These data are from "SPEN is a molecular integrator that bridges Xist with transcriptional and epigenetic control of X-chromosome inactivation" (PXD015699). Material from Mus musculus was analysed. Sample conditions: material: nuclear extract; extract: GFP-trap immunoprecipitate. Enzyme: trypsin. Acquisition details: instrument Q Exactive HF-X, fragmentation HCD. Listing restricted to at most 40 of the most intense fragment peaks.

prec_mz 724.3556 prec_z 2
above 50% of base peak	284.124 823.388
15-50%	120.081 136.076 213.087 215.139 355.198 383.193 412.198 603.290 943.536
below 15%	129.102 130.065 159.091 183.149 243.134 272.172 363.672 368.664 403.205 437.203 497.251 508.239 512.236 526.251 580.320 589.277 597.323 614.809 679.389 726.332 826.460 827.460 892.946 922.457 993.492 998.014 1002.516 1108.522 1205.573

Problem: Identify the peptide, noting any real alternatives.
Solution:
1. ELPDAVPHGEMPR (99%)

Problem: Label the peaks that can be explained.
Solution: 823.388 = y7, 284.124 = int(PDA), 603.290 = y11(2+), 215.139 = a2, 383.193 = int(PDAV), 213.087 = int(PD), 412.198 = y7(2+), 1205.573 = y11, 589.277 = y5, 243.134 = b2, 437.203 = b4-H2O, 922.457 = y8, 726.332 = y6, 526.251 = b5, 508.239 = b5-H2O, 272.172 = y2, 993.492 = y9, 363.672 = y6(2+), 1108.522 = y10, 497.251 = y9(2+)